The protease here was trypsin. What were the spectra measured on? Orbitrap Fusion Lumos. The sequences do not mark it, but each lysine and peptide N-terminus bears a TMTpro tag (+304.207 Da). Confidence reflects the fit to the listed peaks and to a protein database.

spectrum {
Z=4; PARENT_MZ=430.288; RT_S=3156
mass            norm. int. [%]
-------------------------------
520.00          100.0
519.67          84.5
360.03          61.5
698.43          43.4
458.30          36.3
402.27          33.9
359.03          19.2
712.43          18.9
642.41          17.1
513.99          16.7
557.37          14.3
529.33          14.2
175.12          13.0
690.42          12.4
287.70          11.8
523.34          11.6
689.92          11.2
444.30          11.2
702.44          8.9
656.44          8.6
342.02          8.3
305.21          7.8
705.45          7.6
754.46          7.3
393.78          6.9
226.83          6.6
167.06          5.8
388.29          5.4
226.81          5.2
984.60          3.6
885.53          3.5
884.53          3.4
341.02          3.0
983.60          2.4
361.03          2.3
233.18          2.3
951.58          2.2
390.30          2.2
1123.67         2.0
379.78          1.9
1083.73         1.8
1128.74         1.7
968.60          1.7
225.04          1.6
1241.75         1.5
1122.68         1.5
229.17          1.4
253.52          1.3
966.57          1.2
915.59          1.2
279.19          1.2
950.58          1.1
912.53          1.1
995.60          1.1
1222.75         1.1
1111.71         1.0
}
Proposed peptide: IRVIEPVKR
Chance of being right: 99%
Modifications: only the fixed ones
Chemical formula: C66[13C]14H142N18[15N]4O18
Calculated mass: 1717.1224 Da
Backbone bonds with an ion: 6 of 8
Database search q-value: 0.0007
Marked peaks:
m/z 175.12: y1
m/z 402.27: y4 2+
m/z 523.34: y6 2+
m/z 287.70: b2 2+
m/z 393.78: b4 2+
m/z 915.59: b5
m/z 458.30: b5 2+
m/z 1111.71: b7
m/z 642.41: y8-NH3 2+
m/z 557.37: b2-NH3
m/z 279.19: b2-NH3 2+
m/z 656.44: b3-NH3
m/z 390.30: a1
m/z 1083.73: a7
m/z 305.21: cleaved tag